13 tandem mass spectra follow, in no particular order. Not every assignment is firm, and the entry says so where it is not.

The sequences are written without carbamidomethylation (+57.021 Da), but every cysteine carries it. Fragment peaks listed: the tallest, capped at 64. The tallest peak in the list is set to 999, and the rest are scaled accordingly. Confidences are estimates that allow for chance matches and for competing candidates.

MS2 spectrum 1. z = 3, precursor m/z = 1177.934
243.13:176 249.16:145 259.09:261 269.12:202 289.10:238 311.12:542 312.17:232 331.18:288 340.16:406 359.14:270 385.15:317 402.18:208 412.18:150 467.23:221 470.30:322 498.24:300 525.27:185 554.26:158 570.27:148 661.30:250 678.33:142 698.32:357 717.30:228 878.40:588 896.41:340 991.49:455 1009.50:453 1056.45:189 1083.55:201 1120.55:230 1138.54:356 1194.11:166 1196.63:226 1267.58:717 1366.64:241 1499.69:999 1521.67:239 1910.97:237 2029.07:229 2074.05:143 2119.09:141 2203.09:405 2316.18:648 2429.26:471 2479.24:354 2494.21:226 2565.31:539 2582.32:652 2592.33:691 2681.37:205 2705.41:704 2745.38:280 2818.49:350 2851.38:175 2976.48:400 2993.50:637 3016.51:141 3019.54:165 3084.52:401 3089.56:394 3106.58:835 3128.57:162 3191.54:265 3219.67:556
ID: QCILYLGPRYGFGEAGKPKFGIEPNAELIYE picked at isotope +2
Match probability: 0.85
Not ruled out: none found
Fragment ions:
243.13 176 unknown
249.16 145 unknown
259.09 261 unknown
269.12 202 unknown
289.10 238 b2
311.12 542 y2
312.17 232 unknown
331.18 288 unknown
340.16 406 unknown
359.14 270 unknown
385.15 317 b3-NH3
402.18 208 b3
412.18 150 internal EPNA
467.23 221 unknown
470.30 322 unknown
498.24 300 b4-NH3
525.27 185 internal PNAEL
554.26 158 unknown
570.27 148 unknown
661.30 250 b5-NH3
678.33 142 b5
698.32 357 unknown
717.30 228 unknown
878.40 588 unknown
896.41 340 unknown
991.49 455 unknown
1009.50 453 unknown
1056.45 189 unknown
1083.55 201 unknown
1120.55 230 unknown
1138.54 356 unknown
1194.11 166 unknown
1196.63 226 unknown
1267.58 717 unknown
1366.64 241 unknown
1499.69 999 unknown
1521.67 239 unknown
1910.97 237 b17
2029.07 229 unknown
2074.05 143 unknown
2119.09 141 b19-NH3
2203.09 405 unknown
2316.18 648 unknown
2429.26 471 unknown
2479.24 354 unknown
2494.21 226 unknown
2565.31 539 b23-NH3
2582.32 652 b23
2592.33 691 unknown
2681.37 205 unknown
2705.41 704 unknown
2745.38 280 unknown
2818.49 350 unknown
2851.38 175 unknown
2976.48 400 b27-NH3
2993.50 637 b27
3016.51 141 unknown
3019.54 165 unknown
3084.52 401 unknown
3089.56 394 b28-NH3
3106.58 835 b28
3128.57 162 unknown
3191.54 265 unknown
3219.67 556 b29

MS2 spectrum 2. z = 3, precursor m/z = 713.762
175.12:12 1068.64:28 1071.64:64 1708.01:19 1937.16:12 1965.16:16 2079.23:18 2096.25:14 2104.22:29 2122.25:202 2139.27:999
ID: FKRKHKKDISQNKRAVR
Match probability: 0.60
Not ruled out: none found
Fragment ions:
175.12 12 y1
1068.64 28 b8
1071.64 64 y9
1708.01 19 y14
1937.16 12 a16
1965.16 16 b16
2079.23 18 unknown
2096.25 14 unknown
2104.22 29 unknown
2122.25 202 unknown
2139.27 999 p

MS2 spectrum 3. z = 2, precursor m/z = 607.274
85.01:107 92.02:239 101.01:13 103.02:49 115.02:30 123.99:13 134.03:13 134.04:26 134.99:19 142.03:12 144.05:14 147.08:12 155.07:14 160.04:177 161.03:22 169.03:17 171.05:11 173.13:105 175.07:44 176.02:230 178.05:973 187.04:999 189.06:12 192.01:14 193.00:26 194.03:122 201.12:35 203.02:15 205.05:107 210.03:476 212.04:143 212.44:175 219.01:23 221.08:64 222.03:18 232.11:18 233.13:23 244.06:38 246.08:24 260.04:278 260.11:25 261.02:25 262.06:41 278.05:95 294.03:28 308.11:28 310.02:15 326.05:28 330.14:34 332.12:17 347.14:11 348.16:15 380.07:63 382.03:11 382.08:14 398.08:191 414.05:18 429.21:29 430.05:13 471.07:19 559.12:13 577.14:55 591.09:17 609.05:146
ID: no reliable match

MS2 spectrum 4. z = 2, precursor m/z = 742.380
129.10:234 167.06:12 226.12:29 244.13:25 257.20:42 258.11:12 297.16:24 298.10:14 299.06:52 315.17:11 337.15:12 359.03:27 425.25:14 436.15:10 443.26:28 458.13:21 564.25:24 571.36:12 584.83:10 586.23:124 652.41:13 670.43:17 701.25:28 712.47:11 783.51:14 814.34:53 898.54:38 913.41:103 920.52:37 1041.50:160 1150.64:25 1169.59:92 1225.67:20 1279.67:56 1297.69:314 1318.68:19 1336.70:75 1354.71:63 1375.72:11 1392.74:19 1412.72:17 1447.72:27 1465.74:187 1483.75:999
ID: ADKKKVLDKCQE with a sodium ion in place of a proton (+21.982 Da); the site is not settled
Match probability: 0.90
Not ruled out: none found
Fragment ions:
129.10 234 unknown
167.06 12 unknown
226.12 29 unknown
244.13 25 unknown
257.20 42 unknown
258.11 12 y2-H2O
297.16 24 b3-H2O
298.10 14 unknown
299.06 52 unknown
315.17 11 b3
337.15 12 unknown
359.03 27 unknown
425.25 14 b4-H2O
436.15 10 y3
443.26 28 b4
458.13 21 unknown
564.25 24 y4
571.36 12 b5
584.83 10 unknown
586.23 124 unknown
652.41 13 b6-H2O
670.43 17 b6
701.25 28 y5
712.47 11 unknown
783.51 14 b7
814.34 53 y6
898.54 38 unknown
913.41 103 y7
920.52 37 b8
1041.50 160 y8
1150.64 25 unknown
1169.59 92 y9
1225.67 20 unknown
1279.67 56 y10-H2O
1297.69 314 y10
1318.68 19 b11-H2O
1336.70 75 b11
1354.71 63 unknown
1375.72 11 unknown
1392.74 19 unknown
1412.72 17 y11
1447.72 27 unknown
1465.74 187 unknown
1483.75 999 p

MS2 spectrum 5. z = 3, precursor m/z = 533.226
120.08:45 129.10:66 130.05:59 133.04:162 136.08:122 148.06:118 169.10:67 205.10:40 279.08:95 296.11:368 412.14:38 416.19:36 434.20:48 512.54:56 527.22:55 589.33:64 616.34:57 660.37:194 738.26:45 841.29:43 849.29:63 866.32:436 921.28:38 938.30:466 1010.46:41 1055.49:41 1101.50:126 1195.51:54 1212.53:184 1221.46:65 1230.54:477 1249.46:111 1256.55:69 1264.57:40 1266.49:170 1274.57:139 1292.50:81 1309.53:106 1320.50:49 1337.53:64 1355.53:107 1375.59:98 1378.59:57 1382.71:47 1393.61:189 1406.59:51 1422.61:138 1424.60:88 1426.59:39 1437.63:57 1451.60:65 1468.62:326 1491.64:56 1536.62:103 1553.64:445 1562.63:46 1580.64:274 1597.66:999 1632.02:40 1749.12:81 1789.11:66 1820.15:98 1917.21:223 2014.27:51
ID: CYGYALGDATRAIE and a calcium ion in place of two protons (+37.947 Da), position not fixed by the fragments
Match probability: 0.90
Not ruled out: none found
Fragment ions:
120.08 45 unknown
129.10 66 unknown
130.05 59 y1-H2O
133.04 162 a1
136.08 122 Imm-Y
148.06 118 y1
169.10 67 unknown
205.10 40 unknown
279.08 95 unknown
296.11 368 a2
412.14 38 unknown
416.19 36 unknown
434.20 48 unknown
512.54 56 unknown
527.22 55 p-H2O³⁺
589.33 64 y5
616.34 57 unknown
660.37 194 y6
738.26 45 unknown
841.29 43 unknown
849.29 63 unknown
866.32 436 unknown
921.28 38 unknown
938.30 466 b8
1010.46 41 unknown
1055.49 41 unknown
1101.50 126 unknown
1195.51 54 unknown
1212.53 184 unknown
1221.46 65 unknown
1230.54 477 unknown
1249.46 111 b11-NH3
1256.55 69 y12-H2O
1264.57 40 unknown
1266.49 170 b11
1274.57 139 y12
1292.50 81 unknown
1309.53 106 a12
1320.50 49 b12-NH3
1337.53 64 b12
1355.53 107 unknown
1375.59 98 unknown
1378.59 57 unknown
1382.71 47 unknown
1393.61 189 unknown
1406.59 51 unknown
1422.61 138 unknown
1424.60 88 unknown
1426.59 39 unknown
1437.63 57 y13
1451.60 65 unknown
1468.62 326 unknown
1491.64 56 unknown
1536.62 103 unknown
1553.64 445 unknown
1562.63 46 unknown
1580.64 274 unknown
1597.66 999 p
1632.02 40 unknown
1749.12 81 unknown
1789.11 66 unknown
1820.15 98 unknown
1917.21 223 unknown
2014.27 51 unknown

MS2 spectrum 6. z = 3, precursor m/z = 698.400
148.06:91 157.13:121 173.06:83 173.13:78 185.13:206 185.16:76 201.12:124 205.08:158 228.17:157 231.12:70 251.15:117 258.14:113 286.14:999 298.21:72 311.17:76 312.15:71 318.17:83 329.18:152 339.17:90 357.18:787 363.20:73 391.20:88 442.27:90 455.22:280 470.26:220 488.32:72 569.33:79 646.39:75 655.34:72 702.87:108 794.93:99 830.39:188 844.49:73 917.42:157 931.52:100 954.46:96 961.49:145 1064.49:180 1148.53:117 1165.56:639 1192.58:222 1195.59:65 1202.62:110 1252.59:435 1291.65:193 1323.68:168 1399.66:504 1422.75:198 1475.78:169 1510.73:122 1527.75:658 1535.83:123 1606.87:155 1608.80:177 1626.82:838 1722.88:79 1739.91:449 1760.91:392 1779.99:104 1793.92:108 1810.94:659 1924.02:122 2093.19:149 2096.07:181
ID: none found

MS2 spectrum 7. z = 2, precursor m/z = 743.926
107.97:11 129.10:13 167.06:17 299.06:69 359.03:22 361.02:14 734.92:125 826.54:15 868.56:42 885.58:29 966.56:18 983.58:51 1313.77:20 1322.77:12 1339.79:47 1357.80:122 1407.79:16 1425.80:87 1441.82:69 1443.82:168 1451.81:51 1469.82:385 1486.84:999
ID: ATRKRVRDALTAE
Match probability: 0.80
Not ruled out: none found
Fragment ions:
107.97 11 unknown
129.10 13 unknown
167.06 17 unknown
299.06 69 unknown
359.03 22 unknown
361.02 14 unknown
734.92 125 p-H2O²⁺
826.54 15 unknown
868.56 42 b7
885.58 29 unknown
966.56 18 b8-NH3
983.58 51 b8
1313.77 20 unknown
1322.77 12 b12-NH3
1339.79 47 b12
1357.80 122 unknown
1407.79 16 unknown
1425.80 87 unknown
1441.82 69 unknown
1443.82 168 unknown
1451.81 51 unknown
1469.82 385 unknown
1486.84 999 p

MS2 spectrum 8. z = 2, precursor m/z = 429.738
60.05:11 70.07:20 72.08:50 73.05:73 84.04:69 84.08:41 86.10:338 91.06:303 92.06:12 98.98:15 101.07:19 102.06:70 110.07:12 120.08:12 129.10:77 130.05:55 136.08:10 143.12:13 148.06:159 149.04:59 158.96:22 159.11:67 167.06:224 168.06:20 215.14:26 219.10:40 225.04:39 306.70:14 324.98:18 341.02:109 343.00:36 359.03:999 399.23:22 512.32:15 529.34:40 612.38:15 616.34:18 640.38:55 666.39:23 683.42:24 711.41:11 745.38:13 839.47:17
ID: LERLQAE
Match probability: 0.95
Not ruled out: none found
Fragment ions:
60.05 11 unknown
70.07 20 unknown
72.08 50 unknown
73.05 73 unknown
84.04 69 Imm-E-H2O
84.08 41 unknown
86.10 338 Imm-L/I
91.06 303 unknown
92.06 12 unknown
98.98 15 unknown
101.07 19 Imm-Q
102.06 70 Imm-E
110.07 12 unknown
120.08 12 unknown
129.10 77 unknown
130.05 55 y1-H2O
136.08 10 unknown
143.12 13 unknown
148.06 159 y1
149.04 59 unknown
158.96 22 unknown
159.11 67 unknown
167.06 224 unknown
168.06 20 unknown
215.14 26 a2
219.10 40 y2
225.04 39 unknown
306.70 14 unknown
324.98 18 unknown
341.02 109 unknown
343.00 36 unknown
359.03 999 unknown
399.23 22 b3
512.32 15 b4
529.34 40 unknown
612.38 15 a5
616.34 18 y5
640.38 55 b5
666.39 23 unknown
683.42 24 a6
711.41 11 b6
745.38 13 y6
839.47 17 unknown

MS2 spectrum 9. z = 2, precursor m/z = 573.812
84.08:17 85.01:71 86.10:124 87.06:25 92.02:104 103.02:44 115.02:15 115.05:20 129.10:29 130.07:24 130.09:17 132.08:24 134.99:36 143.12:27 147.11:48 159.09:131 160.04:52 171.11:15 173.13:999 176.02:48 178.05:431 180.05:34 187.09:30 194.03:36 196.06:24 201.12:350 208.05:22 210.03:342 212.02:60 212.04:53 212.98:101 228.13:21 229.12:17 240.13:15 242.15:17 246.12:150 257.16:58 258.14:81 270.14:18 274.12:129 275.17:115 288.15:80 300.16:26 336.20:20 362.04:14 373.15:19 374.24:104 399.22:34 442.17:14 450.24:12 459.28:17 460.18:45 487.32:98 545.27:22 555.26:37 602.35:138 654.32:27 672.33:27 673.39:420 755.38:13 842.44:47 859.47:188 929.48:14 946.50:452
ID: SLSWADLVQK
Match probability: 0.99
Not ruled out: none found
Fragment ions:
84.08 17 Imm-K-NH3
85.01 71 unknown
86.10 124 Imm-L/I
87.06 25 unknown
92.02 104 unknown
103.02 44 unknown
115.02 15 unknown
115.05 20 unknown
129.10 29 y1-H2O
130.07 24 unknown
130.09 17 y1-NH3
132.08 24 unknown
134.99 36 unknown
143.12 27 unknown
147.11 48 y1
159.09 131 Imm-W
160.04 52 unknown
171.11 15 unknown
173.13 999 a2
176.02 48 unknown
178.05 431 unknown
180.05 34 unknown
187.09 30 unknown
194.03 36 unknown
196.06 24 unknown
201.12 350 b2
208.05 22 unknown
210.03 342 unknown
212.02 60 unknown
212.04 53 unknown
212.98 101 unknown
228.13 21 internal VQ
229.12 17 internal DL
240.13 15 unknown
242.15 17 unknown
246.12 150 internal SW-CO
257.16 58 y2-H2O
258.14 81 y2-NH3
270.14 18 b3-H2O
274.12 129 internal SW
275.17 115 y2
288.15 80 b3
300.16 26 internal ADL
336.20 20 unknown
362.04 14 unknown
373.15 19 internal WAD
374.24 104 y3
399.22 34 internal ADLV
442.17 14 unknown
450.24 12 unknown
459.28 17 unknown
460.18 45 internal SWAD
487.32 98 y4
545.27 22 b5
555.26 37 unknown
602.35 138 y5
654.32 27 unknown
672.33 27 unknown
673.39 420 y6
755.38 13 b7-H2O
842.44 47 y7-NH3
859.47 188 y7
929.48 14 y8-NH3
946.50 452 y8

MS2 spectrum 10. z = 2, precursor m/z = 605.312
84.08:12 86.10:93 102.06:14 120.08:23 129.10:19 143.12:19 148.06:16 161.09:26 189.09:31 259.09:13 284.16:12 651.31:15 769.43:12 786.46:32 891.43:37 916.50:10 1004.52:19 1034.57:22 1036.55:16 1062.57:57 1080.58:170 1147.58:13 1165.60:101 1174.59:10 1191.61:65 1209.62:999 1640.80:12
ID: TSITRARFEE
Match probability: 0.90
Not ruled out: none found
Fragment ions:
84.08 12 unknown
86.10 93 Imm-L/I
102.06 14 Imm-E
120.08 23 Imm-F
129.10 19 unknown
143.12 19 unknown
148.06 16 y1
161.09 26 a2
189.09 31 b2
259.09 13 y2-H2O
284.16 12 b3-H2O
651.31 15 y5
769.43 12 b7-NH3
786.46 32 b7
891.43 37 y7-NH3
916.50 10 b8-NH3
1004.52 19 y8-NH3
1034.57 22 a9
1036.55 16 unknown
1062.57 57 b9
1080.58 170 unknown
1147.58 13 unknown
1165.60 101 unknown
1174.59 10 unknown
1191.61 65 unknown
1209.62 999 p
1640.80 12 unknown

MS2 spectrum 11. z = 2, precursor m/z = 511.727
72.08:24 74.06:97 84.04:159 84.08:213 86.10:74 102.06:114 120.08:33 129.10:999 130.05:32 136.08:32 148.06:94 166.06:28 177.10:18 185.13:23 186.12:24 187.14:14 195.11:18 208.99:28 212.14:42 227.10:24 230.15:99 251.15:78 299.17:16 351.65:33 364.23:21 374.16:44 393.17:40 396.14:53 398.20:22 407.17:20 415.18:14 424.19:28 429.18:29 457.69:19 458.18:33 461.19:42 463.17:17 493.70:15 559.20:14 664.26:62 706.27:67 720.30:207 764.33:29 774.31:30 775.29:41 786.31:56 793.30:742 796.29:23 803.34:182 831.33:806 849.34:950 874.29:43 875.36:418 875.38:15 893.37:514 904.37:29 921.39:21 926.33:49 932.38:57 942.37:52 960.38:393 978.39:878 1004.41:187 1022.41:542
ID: TKSFYPEE, carrying a sodium ion in place of a proton (+21.982 Da) at an undetermined site
Match probability: 0.90
Not ruled out: none found
Fragment ions:
72.08 24 unknown
74.06 97 a1
84.04 159 Imm-E-H2O
84.08 213 Imm-K-NH3
86.10 74 unknown
102.06 114 Imm-E
120.08 33 Imm-F
129.10 999 unknown
130.05 32 y1-H2O
136.08 32 Imm-Y
148.06 94 y1
166.06 28 unknown
177.10 18 unknown
185.13 23 unknown
186.12 24 unknown
187.14 14 unknown
195.11 18 unknown
208.99 28 unknown
212.14 42 b2-H2O
227.10 24 unknown
230.15 99 b2
251.15 78 unknown
299.17 16 b3-H2O
351.65 33 unknown
364.23 21 unknown
374.16 44 unknown
393.17 40 unknown
396.14 53 y3
398.20 22 unknown
407.17 20 unknown
415.18 14 unknown
424.19 28 unknown
429.18 29 unknown
457.69 19 unknown
458.18 33 unknown
461.19 42 unknown
463.17 17 unknown
493.70 15 unknown
559.20 14 y4
664.26 62 unknown
706.27 67 y5
720.30 207 unknown
764.33 29 unknown
774.31 30 unknown
775.29 41 y6-H2O
786.31 56 unknown
793.30 742 y6
796.29 23 unknown
803.34 182 unknown
831.33 806 unknown
849.34 950 unknown
874.29 43 unknown
875.36 418 unknown
875.38 15 b7
893.37 514 unknown
904.37 29 y7-NH3
921.39 21 y7
926.33 49 unknown
932.38 57 unknown
942.37 52 unknown
960.38 393 unknown
978.39 878 unknown
1004.41 187 unknown
1022.41 542 unknown

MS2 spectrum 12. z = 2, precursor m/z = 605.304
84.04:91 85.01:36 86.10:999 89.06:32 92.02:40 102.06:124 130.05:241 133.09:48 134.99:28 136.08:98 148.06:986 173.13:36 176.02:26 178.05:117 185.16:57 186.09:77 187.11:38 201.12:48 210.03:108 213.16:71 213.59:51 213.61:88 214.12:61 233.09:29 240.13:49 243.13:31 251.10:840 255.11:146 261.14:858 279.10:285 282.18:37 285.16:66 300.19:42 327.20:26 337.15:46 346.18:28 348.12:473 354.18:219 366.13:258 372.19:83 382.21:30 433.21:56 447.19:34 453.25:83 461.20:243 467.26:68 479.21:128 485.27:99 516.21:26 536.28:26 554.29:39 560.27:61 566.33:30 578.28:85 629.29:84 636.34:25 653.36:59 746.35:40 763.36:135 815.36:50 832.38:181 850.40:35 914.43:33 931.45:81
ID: DYSIVNASVLE
Match probability: 0.99
Not ruled out: none found
Fragment ions:
84.04 91 Imm-E-H2O
85.01 36 unknown
86.10 999 Imm-L/I
89.06 32 unknown
92.02 40 unknown
102.06 124 Imm-E
130.05 241 y1-H2O
133.09 48 unknown
134.99 28 unknown
136.08 98 Imm-Y
148.06 986 y1
173.13 36 internal SI-CO
176.02 26 unknown
178.05 117 unknown
185.16 57 internal IV-CO
186.09 77 internal NA
187.11 38 internal SV
201.12 48 internal SI
210.03 108 unknown
213.16 71 internal IV
213.59 51 unknown
213.61 88 unknown
214.12 61 internal VN
233.09 29 unknown
240.13 49 unknown
243.13 31 y2-H2O
251.10 840 a2
255.11 146 unknown
261.14 858 y2
279.10 285 b2
282.18 37 internal SIV-H2O
285.16 66 internal VNA
300.19 42 internal SIV
327.20 26 internal IVN
337.15 46 unknown
346.18 28 unknown
348.12 473 b3-H2O
354.18 219 unknown
366.13 258 b3
372.19 83 internal VNAS
382.21 30 unknown
433.21 56 unknown
447.19 34 unknown
453.25 83 unknown
461.20 243 b4-H2O
467.26 68 unknown
479.21 128 b4
485.27 99 unknown
516.21 26 unknown
536.28 26 unknown
554.29 39 unknown
560.27 61 b5-H2O
566.33 30 unknown
578.28 85 b5
629.29 84 unknown
636.34 25 unknown
653.36 59 unknown
746.35 40 unknown
763.36 135 b7
815.36 50 unknown
832.38 181 b8-H2O
850.40 35 b8
914.43 33 unknown
931.45 81 b9-H2O

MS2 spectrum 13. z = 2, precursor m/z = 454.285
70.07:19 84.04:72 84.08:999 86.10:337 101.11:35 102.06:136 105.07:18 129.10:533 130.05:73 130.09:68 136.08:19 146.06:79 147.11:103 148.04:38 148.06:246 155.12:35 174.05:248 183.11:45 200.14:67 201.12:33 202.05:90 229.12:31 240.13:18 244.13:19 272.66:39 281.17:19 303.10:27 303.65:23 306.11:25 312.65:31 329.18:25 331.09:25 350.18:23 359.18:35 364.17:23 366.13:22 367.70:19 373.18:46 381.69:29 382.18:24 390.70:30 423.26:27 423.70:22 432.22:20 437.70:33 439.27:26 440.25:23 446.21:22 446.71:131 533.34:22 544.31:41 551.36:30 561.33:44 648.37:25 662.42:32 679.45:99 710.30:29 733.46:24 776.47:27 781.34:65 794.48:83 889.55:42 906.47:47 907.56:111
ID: LDKKYIK
Match probability: 0.99
Not ruled out: none found
Fragment ions:
70.07 19 unknown
84.04 72 unknown
84.08 999 Imm-K-NH3
86.10 337 Imm-L/I
101.11 35 Imm-K
102.06 136 unknown
105.07 18 unknown
129.10 533 y1-H2O
130.05 73 unknown
130.09 68 y1-NH3
136.08 19 Imm-Y
146.06 79 unknown
147.11 103 y1
148.04 38 unknown
148.06 246 unknown
155.12 35 unknown
174.05 248 unknown
183.11 45 unknown
200.14 67 unknown
201.12 33 a2
202.05 90 unknown
229.12 31 b2
240.13 18 unknown
244.13 19 unknown
272.66 39 unknown
281.17 19 unknown
303.10 27 unknown
303.65 23 unknown
306.11 25 unknown
312.65 31 unknown
329.18 25 unknown
331.09 25 unknown
350.18 23 unknown
359.18 35 unknown
364.17 23 unknown
366.13 22 unknown
367.70 19 unknown
373.18 46 unknown
381.69 29 unknown
382.18 24 unknown
390.70 30 unknown
423.26 27 y3
423.70 22 unknown
432.22 20 unknown
437.70 33 unknown
439.27 26 unknown
440.25 23 unknown
446.21 22 unknown
446.71 131 unknown
533.34 22 y4-H2O
544.31 41 unknown
551.36 30 y4
561.33 44 unknown
648.37 25 b5
662.42 32 y5-NH3
679.45 99 y5
710.30 29 unknown
733.46 24 unknown
776.47 27 y6-H2O
781.34 65 unknown
794.48 83 y6
889.55 42 unknown
906.47 47 unknown
907.56 111 p

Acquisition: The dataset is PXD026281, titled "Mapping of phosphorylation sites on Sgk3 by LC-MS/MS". The sample was taken from Homo sapiens. Proteins were subjected to digestion with Glu-C. Spectra were acquired on Q Exactive. Where isotope peaks gave a fragment's charge, it was converted to its singly charged m/z.